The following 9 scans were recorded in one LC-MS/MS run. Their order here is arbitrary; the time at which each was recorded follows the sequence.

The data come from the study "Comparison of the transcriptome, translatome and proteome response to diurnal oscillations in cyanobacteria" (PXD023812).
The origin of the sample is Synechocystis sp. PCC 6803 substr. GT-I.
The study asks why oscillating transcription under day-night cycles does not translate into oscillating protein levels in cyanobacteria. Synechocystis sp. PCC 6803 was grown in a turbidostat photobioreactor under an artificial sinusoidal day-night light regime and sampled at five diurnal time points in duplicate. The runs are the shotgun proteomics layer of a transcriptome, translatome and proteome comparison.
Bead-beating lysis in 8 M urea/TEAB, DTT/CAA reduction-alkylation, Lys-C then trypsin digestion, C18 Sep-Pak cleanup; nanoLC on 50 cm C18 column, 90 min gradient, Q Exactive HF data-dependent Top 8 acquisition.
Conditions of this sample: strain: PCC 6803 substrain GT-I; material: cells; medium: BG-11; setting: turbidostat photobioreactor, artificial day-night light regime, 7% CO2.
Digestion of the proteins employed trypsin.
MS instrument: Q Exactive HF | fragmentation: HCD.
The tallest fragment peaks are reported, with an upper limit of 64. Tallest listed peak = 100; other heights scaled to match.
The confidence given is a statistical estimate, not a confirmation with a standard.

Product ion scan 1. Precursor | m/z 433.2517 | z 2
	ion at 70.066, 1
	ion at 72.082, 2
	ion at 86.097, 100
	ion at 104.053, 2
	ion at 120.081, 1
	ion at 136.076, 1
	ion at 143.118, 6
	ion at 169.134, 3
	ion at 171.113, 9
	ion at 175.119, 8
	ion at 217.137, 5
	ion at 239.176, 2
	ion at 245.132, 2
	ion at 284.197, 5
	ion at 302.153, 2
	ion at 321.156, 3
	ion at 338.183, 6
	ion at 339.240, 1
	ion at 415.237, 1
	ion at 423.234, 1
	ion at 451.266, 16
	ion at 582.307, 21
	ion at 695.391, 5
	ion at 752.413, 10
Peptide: LGLMLYR
Estimated probability: 0.99
Ions assigned: y1 at 175.119, y2 at 338.183, y3 at 451.266, y4 at 582.307, y5 at 695.391, y6 at 752.413, b2 at 171.113, b3 at 284.197, b4 at 415.237, y2-17 at 321.156, a2 at 143.118, internal-LM-28 at 217.137, internal-LM at 245.132, internal-GLM at 302.153, immonium L/I at 86.097, immonium M at 104.053, immonium Y at 136.076
Elution time: 44.9 minutes

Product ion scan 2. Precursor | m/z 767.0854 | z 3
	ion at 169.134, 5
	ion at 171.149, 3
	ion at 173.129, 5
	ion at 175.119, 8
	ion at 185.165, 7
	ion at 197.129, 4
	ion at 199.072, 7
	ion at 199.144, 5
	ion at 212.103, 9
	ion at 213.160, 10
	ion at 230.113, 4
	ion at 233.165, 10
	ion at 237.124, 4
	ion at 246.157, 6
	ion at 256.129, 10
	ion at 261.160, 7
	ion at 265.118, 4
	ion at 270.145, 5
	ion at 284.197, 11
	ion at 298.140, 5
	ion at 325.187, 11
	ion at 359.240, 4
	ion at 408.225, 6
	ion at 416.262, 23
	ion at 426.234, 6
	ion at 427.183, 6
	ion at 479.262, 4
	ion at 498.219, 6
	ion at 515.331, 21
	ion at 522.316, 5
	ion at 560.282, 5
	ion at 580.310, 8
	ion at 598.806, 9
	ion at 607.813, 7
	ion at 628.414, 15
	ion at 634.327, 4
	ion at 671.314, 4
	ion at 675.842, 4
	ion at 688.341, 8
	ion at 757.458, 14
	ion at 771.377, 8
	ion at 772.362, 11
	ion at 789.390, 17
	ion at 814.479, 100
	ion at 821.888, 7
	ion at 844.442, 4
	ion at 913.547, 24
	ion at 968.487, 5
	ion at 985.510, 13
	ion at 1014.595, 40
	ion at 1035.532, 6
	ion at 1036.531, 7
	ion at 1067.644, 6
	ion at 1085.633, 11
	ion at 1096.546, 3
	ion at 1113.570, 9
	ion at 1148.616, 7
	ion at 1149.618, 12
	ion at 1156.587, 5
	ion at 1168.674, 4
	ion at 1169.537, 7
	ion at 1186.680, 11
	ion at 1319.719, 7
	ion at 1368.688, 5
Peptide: LFGNQQTPVQTATVGEIVGLAR
Estimated probability: 0.99
Ions assigned: y1 at 175.119, y2 at 246.157, y3 at 359.240, y4 at 416.262, y5 at 515.331, y6 at 628.414, y7 at 757.458, y8 at 814.479, y9 at 913.547, y10 at 1014.595, y11 at 1085.633, y12 at 1186.680, b2 at 261.160, b5 at 560.282, b6 at 688.341, b7 at 789.390, b9 at 985.510, b10 at 1113.570, y12-18 at 1168.674, b6-17 at 671.314, b7-18 at 771.377, b7-17 at 772.362, b9-17 at 968.487, b10-17 at 1096.546, b13-18 at 1368.688, a2 at 233.165, internal-PV-28 at 169.134, internal-IV-28 at 185.165, internal-PV at 197.129, internal-QT-18 at 212.103, internal-IV at 213.160, internal-QT at 230.113, internal-PVQ at 325.187, internal-QTPV at 426.234
Elution time: 57.2 minutes

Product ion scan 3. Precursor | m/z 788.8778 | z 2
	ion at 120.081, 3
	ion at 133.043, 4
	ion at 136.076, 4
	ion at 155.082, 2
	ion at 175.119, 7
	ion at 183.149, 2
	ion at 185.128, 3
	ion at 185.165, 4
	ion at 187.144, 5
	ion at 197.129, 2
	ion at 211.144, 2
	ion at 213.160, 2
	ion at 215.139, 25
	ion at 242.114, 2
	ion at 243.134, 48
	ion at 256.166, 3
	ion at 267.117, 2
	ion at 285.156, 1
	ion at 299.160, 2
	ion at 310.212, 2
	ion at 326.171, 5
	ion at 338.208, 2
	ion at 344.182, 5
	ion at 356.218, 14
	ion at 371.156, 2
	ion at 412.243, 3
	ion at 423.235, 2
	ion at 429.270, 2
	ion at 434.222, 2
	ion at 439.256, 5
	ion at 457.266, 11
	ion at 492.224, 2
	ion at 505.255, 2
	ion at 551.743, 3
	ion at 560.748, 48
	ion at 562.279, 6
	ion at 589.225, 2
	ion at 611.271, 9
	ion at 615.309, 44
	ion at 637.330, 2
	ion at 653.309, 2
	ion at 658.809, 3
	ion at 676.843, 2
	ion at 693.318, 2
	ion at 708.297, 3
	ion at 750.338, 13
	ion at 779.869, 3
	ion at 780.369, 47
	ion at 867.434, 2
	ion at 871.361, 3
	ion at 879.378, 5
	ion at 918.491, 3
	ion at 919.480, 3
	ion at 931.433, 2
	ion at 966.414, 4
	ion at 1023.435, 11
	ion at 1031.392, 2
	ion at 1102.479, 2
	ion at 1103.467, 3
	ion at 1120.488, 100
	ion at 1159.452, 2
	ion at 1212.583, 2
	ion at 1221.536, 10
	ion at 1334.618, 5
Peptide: LELTPGSEGMGGC[Carbamidomethyl]IR
Estimated probability: 0.99
Ions assigned: y1 at 175.119, y4 at 505.255, y5 at 562.279, y6 at 693.318, y7 at 750.338, y8 at 879.378, y9 at 966.414, y10 at 1023.435, y11 at 1120.488, y11(2+) at 560.748, y12 at 1221.536, y12(2+) at 611.271, y13 at 1334.618, b2 at 243.134, b3 at 356.218, b4 at 457.266, y11-18 at 1102.479, y11-17 at 1103.467, y11-18(2+) at 551.743, y13-18(2+) at 658.809, b3-18 at 338.208, b4-18 at 439.256, a2 at 215.139, a4 at 429.270, parent-18(2+) at 779.869, parent-17(2+) at 780.369, internal-PG at 155.082, internal-PGS at 242.114, internal-ELT-18 at 326.171, internal-ELT at 344.182, internal-PGSE at 371.156, immonium C(cam) at 133.043
Elution time: 40.1 minutes

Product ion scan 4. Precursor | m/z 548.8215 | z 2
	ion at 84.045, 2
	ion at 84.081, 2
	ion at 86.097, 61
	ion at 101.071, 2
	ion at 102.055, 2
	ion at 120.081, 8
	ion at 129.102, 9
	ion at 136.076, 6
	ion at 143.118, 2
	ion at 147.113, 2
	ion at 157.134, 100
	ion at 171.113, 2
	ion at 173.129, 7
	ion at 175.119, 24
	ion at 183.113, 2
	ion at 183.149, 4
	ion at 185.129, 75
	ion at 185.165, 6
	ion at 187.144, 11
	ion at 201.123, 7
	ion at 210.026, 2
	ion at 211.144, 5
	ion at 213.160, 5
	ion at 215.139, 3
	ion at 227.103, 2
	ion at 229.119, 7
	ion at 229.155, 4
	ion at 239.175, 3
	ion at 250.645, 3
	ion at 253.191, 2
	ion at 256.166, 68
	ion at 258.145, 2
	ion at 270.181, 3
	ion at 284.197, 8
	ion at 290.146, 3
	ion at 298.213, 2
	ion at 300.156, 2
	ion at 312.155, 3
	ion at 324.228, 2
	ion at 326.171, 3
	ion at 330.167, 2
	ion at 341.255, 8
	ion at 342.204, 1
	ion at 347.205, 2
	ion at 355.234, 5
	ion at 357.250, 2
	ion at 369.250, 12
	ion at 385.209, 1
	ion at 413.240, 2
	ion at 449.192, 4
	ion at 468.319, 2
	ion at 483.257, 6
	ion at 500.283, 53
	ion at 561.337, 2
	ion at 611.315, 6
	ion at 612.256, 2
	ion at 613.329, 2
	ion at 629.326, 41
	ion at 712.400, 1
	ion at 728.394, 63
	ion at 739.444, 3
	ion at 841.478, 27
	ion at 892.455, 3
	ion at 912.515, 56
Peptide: AIALVEPIDR
Estimated probability: 0.99
Ions assigned: y1 at 175.119, y2 at 290.146, y4 at 500.283, y5 at 629.326, y6 at 728.394, y7 at 841.478, y8 at 912.515, b2 at 185.129, b3 at 256.166, b4 at 369.250, b5 at 468.319, y4-17 at 483.257, y5-18 at 611.315, a2 at 157.134, a4 at 341.255, internal-PI-28 at 183.149, internal-LV-28 at 185.165, internal-VE-28 at 201.123, internal-PI at 211.144, internal-LV at 213.160, internal-EP at 227.103, internal-VE at 229.119, internal-ALV at 284.197, internal-IAL at 298.213, internal-VEP at 326.171, internal-LVE at 342.204, internal-ALVE at 413.240, immonium E-18 at 84.045, immonium L/I at 86.097, immonium E at 102.055
Elution time: 41.8 minutes

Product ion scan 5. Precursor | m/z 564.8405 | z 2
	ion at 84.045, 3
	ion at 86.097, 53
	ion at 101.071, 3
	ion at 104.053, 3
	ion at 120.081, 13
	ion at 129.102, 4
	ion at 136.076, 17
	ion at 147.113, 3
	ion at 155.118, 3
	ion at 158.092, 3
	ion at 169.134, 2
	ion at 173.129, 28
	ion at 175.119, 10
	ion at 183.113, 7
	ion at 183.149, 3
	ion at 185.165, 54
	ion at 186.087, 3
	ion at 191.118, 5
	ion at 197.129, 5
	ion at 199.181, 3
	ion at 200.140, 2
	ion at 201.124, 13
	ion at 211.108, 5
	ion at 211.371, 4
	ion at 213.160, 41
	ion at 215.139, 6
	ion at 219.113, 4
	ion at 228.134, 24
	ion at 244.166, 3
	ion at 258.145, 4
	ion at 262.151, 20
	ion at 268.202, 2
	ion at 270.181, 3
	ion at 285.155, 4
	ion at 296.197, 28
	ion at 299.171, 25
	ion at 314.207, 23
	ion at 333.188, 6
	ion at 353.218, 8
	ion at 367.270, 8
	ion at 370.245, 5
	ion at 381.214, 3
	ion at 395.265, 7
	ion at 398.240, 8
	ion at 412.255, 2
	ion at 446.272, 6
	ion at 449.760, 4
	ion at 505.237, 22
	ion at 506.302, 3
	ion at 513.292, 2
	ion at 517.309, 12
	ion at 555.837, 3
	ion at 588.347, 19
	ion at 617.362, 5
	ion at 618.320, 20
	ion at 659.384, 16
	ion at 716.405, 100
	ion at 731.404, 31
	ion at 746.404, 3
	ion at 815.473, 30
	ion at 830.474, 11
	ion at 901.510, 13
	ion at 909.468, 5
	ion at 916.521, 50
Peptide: VLTVGAAALASR
Estimated probability: 0.99
Ions assigned: y1 at 175.119, y2 at 262.151, y3 at 333.188, y4 at 446.272, y5 at 517.309, y6 at 588.347, y7 at 659.384, y8 at 716.405, y9 at 815.473, y10 at 916.521, b2 at 213.160, b3 at 314.207, y1-17 at 158.092, y10-18(2+) at 449.760, y11-18(2+) at 506.302, b3-18 at 296.197, b4-18 at 395.265, a2 at 185.165, parent-18(2+) at 555.837, internal-TV-28 at 173.129, internal-TV-18 at 183.113, internal-LT-18 at 197.129, internal-TV at 201.124, internal-LT at 215.139, internal-VGA at 228.134, internal-TVG at 258.145, internal-VGAA at 299.171, immonium L/I at 86.097
Elution time: 38.1 minutes

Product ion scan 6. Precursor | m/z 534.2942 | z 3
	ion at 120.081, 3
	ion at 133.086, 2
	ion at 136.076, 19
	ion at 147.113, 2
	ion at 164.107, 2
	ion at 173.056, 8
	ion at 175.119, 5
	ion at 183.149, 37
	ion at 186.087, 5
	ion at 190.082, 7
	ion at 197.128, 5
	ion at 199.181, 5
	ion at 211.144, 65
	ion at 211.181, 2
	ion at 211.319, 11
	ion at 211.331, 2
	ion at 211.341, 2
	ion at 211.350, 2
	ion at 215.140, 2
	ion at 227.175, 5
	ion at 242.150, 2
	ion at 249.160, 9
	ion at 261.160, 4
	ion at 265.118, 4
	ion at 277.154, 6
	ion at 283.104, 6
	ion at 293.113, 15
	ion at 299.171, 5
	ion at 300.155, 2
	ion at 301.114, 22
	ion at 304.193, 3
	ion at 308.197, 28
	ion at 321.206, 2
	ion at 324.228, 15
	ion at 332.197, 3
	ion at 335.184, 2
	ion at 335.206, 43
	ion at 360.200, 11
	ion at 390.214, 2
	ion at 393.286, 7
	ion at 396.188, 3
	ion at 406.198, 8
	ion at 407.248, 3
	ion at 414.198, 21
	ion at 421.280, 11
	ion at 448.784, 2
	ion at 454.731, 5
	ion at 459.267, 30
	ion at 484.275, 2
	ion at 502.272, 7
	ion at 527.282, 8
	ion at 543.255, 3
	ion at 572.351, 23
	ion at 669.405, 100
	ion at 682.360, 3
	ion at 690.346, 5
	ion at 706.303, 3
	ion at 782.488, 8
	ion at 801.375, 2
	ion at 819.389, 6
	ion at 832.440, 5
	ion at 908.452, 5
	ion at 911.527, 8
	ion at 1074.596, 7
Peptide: DGQLIYELPLVNAR
Estimated probability: 0.99
Ions assigned: y1 at 175.119, y3 at 360.200, y4 at 459.267, y5 at 572.351, y6 at 669.405, y6(2+) at 335.206, y7 at 782.488, y8 at 911.527, y9 at 1074.596, b2 at 173.056, b3 at 301.114, b4 at 414.198, b5 at 527.282, b6 at 690.346, b7 at 819.389, b3-18 at 283.104, b4-18 at 396.188, b7-18 at 801.375, internal-LP-28 at 183.149, internal-GQ at 186.087, internal-LI-28 at 199.181, internal-LP at 211.144, internal-LI at 227.175, internal-QL at 242.150, internal-IY-28 at 249.160, internal-YE-28 at 265.118, internal-IY at 277.154, internal-YE at 293.113, internal-GQL at 299.171, internal-LPL at 324.228, internal-IYE at 406.198, immonium Y at 136.076
Elution time: 60.6 minutes

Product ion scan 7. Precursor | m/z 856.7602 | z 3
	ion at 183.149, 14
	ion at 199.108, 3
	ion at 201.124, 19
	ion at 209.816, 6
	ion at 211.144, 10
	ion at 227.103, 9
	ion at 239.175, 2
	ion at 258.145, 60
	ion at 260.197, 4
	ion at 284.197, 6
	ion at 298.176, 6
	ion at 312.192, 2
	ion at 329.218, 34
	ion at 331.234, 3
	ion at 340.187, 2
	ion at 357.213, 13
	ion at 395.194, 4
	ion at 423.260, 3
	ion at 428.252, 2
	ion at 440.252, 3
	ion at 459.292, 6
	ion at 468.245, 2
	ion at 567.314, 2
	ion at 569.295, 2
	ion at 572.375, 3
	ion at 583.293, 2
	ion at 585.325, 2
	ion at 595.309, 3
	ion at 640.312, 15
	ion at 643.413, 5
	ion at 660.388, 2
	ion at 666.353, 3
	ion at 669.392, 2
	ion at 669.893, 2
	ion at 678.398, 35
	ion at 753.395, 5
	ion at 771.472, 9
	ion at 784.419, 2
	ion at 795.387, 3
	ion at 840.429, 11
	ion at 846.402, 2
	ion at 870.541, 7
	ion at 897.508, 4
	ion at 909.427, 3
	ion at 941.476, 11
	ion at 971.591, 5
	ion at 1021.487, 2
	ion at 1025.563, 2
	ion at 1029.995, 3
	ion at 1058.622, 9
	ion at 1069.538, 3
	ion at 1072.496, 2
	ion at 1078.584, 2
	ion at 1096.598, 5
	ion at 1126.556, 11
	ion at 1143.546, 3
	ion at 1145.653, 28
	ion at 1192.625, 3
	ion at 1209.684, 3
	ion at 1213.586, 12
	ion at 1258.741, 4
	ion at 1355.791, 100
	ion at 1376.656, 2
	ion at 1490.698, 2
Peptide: AVLPEPASLAENYSGQTSIGC[Carbamidomethyl]YIK
Estimated probability: 0.99
Ions assigned: y2 at 260.197, y3 at 423.260, y4 at 583.293, y5 at 640.312, y6 at 753.395, y7 at 840.429, y8 at 941.476, y9 at 1069.538, y10 at 1126.556, y11 at 1213.586, y12 at 1376.656, y13 at 1490.698, y19(2+) at 1029.995, b3 at 284.197, b11 at 1078.584, b12 at 1192.625, y19-17(2+) at 1021.487
Elution time: 54.6 minutes

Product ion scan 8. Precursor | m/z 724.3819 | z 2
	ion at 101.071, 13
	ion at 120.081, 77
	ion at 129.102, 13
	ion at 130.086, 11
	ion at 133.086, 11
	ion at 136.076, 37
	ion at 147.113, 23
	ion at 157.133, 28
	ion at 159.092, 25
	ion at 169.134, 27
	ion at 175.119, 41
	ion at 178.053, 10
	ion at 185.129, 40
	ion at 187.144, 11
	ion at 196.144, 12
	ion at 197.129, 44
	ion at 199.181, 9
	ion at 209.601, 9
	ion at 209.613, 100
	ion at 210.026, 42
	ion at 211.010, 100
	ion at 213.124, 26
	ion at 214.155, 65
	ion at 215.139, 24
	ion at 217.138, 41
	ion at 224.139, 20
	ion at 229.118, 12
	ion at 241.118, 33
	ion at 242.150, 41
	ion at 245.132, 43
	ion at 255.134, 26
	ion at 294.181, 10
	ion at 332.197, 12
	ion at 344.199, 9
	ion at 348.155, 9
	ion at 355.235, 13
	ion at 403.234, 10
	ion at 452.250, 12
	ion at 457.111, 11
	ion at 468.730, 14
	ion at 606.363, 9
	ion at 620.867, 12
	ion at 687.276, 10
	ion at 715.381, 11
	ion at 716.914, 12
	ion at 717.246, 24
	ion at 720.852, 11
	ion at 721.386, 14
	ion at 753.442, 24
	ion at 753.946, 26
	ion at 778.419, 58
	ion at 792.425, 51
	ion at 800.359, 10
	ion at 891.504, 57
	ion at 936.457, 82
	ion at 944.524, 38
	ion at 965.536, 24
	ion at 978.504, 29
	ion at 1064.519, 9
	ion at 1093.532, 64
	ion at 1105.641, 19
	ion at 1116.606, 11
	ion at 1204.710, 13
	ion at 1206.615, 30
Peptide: QLIDWADQALFK
Estimated probability: 0.99
Ions assigned: y1 at 147.113, y2 at 294.181, y5 at 606.363, y6 at 721.386, y7 at 792.425, y8 at 978.504, y9 at 1093.532, y10 at 1206.615, b2 at 242.150, b3 at 355.235, y1-18 at 129.102, y1-17 at 130.086, b2-18 at 224.139, b4-18 at 452.250, a1 at 101.071, a2 at 214.155, parent-18(2+) at 715.381, internal-ALF at 332.197, immonium F at 120.081, immonium W at 159.092
Elution time: 60.1 minutes

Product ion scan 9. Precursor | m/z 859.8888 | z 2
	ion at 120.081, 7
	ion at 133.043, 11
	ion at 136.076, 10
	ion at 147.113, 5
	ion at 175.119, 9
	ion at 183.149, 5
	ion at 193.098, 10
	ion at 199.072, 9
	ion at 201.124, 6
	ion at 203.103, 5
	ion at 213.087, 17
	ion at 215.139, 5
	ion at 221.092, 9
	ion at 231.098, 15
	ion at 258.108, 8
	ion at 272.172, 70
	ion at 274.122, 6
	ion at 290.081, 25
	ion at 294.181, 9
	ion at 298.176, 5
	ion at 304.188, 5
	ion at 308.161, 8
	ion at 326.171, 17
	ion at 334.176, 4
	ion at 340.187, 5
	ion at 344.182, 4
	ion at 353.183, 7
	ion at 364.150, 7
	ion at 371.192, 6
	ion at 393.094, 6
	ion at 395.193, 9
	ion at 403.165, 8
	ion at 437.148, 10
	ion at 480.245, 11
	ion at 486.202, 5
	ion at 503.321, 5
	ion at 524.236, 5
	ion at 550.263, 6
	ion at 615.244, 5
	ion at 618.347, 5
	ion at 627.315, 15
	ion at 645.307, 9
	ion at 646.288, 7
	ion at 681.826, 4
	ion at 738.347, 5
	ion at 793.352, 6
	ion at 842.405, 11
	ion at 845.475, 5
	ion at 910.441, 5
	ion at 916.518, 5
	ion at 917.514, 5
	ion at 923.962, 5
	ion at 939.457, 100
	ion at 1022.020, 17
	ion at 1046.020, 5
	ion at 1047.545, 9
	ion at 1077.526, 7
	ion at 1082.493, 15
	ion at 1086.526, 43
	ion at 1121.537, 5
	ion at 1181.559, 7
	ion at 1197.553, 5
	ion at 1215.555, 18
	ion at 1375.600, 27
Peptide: ETIC[Carbamidomethyl]EFPSQFGEFK
Estimated probability: 0.99
Ions assigned: y1 at 147.113, y2 at 294.181, y4 at 480.245, y5 at 627.315, y7 at 842.405, y8 at 939.457, y9 at 1086.526, y11 at 1375.600, b2 at 231.098, b3 at 344.182, y6-17 at 738.347, y10-18 at 1197.553, b2-18 at 213.087, b3-18 at 326.171, b4-18 at 486.202, b5-18 at 615.244, a2 at 203.103, internal-TI at 215.139, internal-IC[Carbamidomethyl] at 274.122, internal-C[Carbamidomethyl]E at 290.081, internal-IC[Carbamidomethyl]E at 403.165, internal-C[Carbamidomethyl]EF at 437.148, internal-PSQFGE at 646.288, immonium F at 120.081, immonium C(cam) at 133.043
Elution time: 50.3 minutes